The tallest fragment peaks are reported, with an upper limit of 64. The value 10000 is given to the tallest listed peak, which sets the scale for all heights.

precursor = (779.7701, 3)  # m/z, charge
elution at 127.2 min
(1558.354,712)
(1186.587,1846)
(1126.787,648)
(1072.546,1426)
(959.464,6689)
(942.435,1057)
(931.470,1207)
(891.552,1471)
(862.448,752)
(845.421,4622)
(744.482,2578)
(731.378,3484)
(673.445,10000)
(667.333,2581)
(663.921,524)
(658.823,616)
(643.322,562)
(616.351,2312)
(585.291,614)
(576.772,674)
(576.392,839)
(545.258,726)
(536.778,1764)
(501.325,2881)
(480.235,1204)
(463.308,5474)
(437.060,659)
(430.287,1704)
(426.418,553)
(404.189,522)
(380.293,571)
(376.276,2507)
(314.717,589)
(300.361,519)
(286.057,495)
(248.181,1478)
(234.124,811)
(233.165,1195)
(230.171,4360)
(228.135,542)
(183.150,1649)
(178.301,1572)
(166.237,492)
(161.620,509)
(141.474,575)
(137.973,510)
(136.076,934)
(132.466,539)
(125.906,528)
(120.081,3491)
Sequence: [TMT6plex]-SLADDNNLNFLFAPLSK[TMT6plex], 99%
Share of listed intensity explained: 69%
Bonds covered: 14 of 16
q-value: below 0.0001
Protein: Cyclin-Y-like protein 1 (Ccnyl1, D3YUJ3)
Residues: 306-322
Precursor neutral mass: 2336.288 Da
Fragment assignments: 120.081 is Imm-F, 228.135 is internal-NL, 230.171 is cleaved tag, 376.276 is y1, 430.287 is b2, 463.308 is y2, 501.325 is b3, 576.392 is y3, 616.351 is b4, 673.445 is y4, 731.378 is b5, 744.482 is y5, 845.421 is b6, 891.552 is y6, 931.470 is a7, 942.435 is b7-NH3, 959.464 is b7, 1072.546 is b8, 1186.587 is b9

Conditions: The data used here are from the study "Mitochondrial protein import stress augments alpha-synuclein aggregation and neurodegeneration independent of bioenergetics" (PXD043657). The sample is from Mus musculus. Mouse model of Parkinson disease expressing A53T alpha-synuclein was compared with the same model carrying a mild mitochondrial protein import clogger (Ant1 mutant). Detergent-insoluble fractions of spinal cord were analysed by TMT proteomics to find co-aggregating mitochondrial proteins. Recorded for this sample: material: spinal cord, Triton X-100 insoluble fraction; extract: 0.5% Triton X-100 insoluble fraction. Proteolytic enzyme: trypsin. The peptides were measured on Orbitrap Fusion Lumos.